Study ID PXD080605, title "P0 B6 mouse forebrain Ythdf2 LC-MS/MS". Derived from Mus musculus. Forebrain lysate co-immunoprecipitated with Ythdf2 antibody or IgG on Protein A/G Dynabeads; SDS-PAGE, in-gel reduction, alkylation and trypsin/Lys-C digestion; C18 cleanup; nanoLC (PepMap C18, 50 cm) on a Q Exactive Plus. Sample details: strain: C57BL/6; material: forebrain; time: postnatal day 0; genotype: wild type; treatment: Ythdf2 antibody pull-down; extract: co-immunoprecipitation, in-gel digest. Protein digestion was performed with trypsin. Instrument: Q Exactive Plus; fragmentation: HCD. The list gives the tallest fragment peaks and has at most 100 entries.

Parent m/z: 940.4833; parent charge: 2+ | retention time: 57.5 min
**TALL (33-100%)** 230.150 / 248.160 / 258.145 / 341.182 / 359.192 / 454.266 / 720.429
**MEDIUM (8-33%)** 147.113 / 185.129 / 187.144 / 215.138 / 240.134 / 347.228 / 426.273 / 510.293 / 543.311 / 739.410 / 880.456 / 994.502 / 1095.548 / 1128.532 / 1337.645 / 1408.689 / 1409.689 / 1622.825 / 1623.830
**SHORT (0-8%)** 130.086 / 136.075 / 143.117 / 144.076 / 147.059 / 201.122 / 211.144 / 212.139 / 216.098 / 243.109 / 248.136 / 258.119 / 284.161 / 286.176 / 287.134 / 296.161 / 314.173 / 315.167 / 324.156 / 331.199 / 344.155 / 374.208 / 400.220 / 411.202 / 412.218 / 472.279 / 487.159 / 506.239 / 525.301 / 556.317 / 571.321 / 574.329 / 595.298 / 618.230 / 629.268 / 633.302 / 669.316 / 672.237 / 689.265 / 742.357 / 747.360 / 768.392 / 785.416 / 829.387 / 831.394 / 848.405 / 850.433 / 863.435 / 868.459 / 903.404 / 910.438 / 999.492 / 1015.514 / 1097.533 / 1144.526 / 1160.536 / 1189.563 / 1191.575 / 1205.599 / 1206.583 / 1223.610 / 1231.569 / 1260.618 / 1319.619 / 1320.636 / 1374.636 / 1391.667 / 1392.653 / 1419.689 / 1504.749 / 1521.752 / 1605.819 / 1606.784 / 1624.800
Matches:
* [Carbamidomethyl]-SITIANQTNC[Carbamidomethyl]PLYVTK (prob. 0.70)
Observed mass: 1878.952 Da
Labelled peaks: 130.086 is y1-NH3+ | 136.075 is imm(Y) | 147.113 is y1+ | 185.129 is int(IA) | 187.144 is int(IT-CO) | 201.122 is int(VT) | 211.144 is int(PL) | 215.138 is int(IT) | 216.098 is int(TN) | 230.150 is a2+ | 240.134 is b2-H2O+ | 243.109 is int(NQ) | 248.160 is y2+ | 258.145 is b2+ | 286.176 is int(TIA) | 331.199 is a3+ | 341.182 is b3-H2O+ | 344.155 is int(NQT) | 347.228 is y3+ | 359.192 is b3+ | 374.208 is int(PLY) | 400.220 is int(TIAN) | 454.266 is b4-H2O+ | 472.279 is b4+ | 510.293 is y4+ | 525.301 is b5-H2O+ | 543.311 is b5+ | 720.429 is y6+ | 768.392 is b7-NH3+ | 785.416 is b7+ | 863.435 is y7-NH3+ | 868.459 is y15++ | 880.456 is y7+ | 994.502 is y8+ | 1095.548 is y9+ | 1160.536 is b10+ | 1205.599 is y10-H2O+ | 1206.583 is y10-NH3+ | 1223.610 is y10+ | 1320.636 is y11-NH3+ | 1337.645 is y11+ | 1391.667 is y12-NH3+ | 1408.689 is y12+ | 1409.689 is y12+ 13C | 1504.749 is y13-NH3+ | 1622.825 is y14+ | 1623.830 is y14+ 13C